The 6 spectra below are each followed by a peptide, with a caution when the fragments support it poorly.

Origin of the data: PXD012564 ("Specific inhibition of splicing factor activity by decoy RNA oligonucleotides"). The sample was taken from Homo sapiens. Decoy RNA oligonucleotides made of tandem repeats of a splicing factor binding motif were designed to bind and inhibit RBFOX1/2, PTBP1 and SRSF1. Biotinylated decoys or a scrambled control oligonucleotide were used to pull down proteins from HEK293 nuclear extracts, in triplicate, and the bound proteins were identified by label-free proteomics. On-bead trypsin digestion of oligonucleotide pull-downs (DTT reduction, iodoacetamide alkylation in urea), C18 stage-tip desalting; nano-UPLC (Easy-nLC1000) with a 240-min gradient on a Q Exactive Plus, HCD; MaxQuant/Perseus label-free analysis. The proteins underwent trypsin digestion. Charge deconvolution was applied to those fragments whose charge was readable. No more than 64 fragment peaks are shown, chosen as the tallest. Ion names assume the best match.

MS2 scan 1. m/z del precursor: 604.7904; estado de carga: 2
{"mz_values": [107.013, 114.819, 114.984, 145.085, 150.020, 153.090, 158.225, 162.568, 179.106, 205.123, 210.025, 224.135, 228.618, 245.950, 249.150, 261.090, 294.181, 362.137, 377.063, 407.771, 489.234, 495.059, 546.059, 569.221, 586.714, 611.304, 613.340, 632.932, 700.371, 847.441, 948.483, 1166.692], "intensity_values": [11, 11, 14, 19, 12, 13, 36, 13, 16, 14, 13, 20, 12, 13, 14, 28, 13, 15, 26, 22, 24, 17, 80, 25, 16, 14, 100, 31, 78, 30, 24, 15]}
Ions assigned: 613.340 y6; 700.371 y7 +S; 847.441 y8 +F; 948.483 y9 +T; 261.090 b2 +ME; 362.137 b3 +T
Possible peptides:
1. METFSPAVGNR, probability 90%
Chemical formula: C51H81N15O17S; Explained intensity: 35%; Protein: HAUS augmin-like complex subunit 6 (HAUS6, Q7Z4H7); Order taken from the database: M1-E2, P6-R11

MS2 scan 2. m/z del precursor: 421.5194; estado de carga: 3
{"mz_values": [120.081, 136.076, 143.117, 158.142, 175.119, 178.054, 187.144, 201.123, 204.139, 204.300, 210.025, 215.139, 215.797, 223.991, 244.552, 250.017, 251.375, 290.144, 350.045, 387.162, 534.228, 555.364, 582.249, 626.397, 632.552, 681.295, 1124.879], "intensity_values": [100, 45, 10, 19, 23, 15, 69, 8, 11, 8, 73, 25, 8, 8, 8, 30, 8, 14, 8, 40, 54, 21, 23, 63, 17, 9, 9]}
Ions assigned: 175.119 y1 +R; 290.144 y2 +D; 582.249 y4 +YE; 387.162 b3 +RDD; 534.228 b4 +F; 681.295 b5 +F; 120.081 imm F; 136.076 imm Y
Possible peptides:
1. RDDFFYEDR, probability 99%
Chemical formula: C56H75N15O19; Explained intensity: 42%; Protein: RNA-binding protein 7 (RBM7, Q9Y580); Order taken from the database: R1-D3, Y6-E7

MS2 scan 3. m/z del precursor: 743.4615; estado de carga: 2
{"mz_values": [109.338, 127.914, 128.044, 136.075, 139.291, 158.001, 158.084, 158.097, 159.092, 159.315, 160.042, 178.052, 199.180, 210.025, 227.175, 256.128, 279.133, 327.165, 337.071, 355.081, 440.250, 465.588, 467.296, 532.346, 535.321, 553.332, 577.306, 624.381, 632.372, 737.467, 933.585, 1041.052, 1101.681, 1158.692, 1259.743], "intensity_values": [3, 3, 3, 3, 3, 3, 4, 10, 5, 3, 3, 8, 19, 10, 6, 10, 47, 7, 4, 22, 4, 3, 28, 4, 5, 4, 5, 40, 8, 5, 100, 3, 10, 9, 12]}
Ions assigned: 624.381 y6; 737.467 y7 +L; 933.585 y9 +PV; 467.296 y9++; 1101.681 y11 +PA; 1158.692 y12 +G; 1259.743 y13 +T; 227.175 b2 +II; 553.332 b6; 535.321 b6-H2O; 632.372 b7-H2O; 199.180 a2; 256.128 int(TGP); 327.165 int(TGPA)
Possible peptides:
1. IITGPAPVLPPAALR, probability 90%
Chemical formula: C70H120N18O17; Explained intensity: 63%; Protein: KH domain-containing RNA-binding protein QKI (QKI, Q96PU8); Order taken from the database: P5-A6, P7-V8, P10-R15

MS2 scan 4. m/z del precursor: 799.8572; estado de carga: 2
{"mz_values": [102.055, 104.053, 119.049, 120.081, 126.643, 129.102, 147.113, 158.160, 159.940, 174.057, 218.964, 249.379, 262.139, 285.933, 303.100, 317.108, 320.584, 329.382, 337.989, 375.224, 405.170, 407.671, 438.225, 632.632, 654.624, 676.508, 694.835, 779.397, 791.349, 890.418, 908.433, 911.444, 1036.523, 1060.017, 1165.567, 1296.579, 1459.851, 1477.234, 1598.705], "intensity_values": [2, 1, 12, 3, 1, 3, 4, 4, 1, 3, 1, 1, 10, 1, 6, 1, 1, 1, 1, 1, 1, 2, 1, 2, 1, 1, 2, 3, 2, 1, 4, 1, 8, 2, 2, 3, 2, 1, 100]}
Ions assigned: 147.113 y1 +K; 262.139 y2 +D; 375.224 y3 +I; 779.397 y6 +FEQ; 908.433 y7 +E; 1036.523 y8 +K; 1165.567 y9 +E; 174.057 b1 +[Acetyl]-M; 303.100 b2 +E; 129.102 y1-H2O; 890.418 y7-H2O; 791.349 precursor-NH3++; 1598.705 precursor; 102.055 imm E; 104.053 imm M; 120.081 imm F
Possible peptides:
1. [Acetyl]-MEMEKEFEQIDK, probability 99%
Chemical formula: C68H107N15O25S2; Explained intensity: 76%; Protein: Tyrosine-protein phosphatase non-receptor type 1 (PTPN1, P18031); Order taken from the database: F7-Q9

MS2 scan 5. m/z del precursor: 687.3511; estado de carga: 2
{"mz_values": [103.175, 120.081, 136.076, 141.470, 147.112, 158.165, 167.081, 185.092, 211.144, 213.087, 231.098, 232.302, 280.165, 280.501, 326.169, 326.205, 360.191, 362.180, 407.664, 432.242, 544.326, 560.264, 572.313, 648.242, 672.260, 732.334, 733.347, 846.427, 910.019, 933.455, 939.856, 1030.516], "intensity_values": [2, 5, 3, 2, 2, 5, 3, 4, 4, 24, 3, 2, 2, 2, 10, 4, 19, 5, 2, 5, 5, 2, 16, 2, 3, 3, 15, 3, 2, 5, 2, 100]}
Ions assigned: 147.112 y1 +K; 432.242 y4 +SPT; 733.347 y6 +WD; 846.427 y7 +I; 933.455 y8 +S; 1030.516 y9 +P; 572.313 y10++ +L; 231.098 b2 +ET; 213.087 b2-H2O; 326.169 b3-H2O; 167.081 int(PS-H2O); 185.092 int(PS); 211.144 int(LP)
Possible peptides:
1. ETLPSIWDSPTK, probability 99%
Chemical formula: C62H96N14O21; Explained intensity: 73%; Protein: Dolichyl-phosphate beta-glucosyltransferase (ALG5, Q9Y673); Order taken from the database: E1-T2, W7-D8, S9-T11

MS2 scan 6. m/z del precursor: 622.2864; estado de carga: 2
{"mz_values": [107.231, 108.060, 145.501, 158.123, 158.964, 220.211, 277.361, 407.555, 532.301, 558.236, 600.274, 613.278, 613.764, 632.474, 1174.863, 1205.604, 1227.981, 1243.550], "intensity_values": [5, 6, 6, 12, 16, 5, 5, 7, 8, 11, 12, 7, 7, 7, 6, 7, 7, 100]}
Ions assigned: 600.274 b5; 613.278 precursor-H2O++; 613.764 precursor-NH3++
Possible peptides:
1. RDQAEEEPNR, probability 60%
2. something unlisted, probability 40%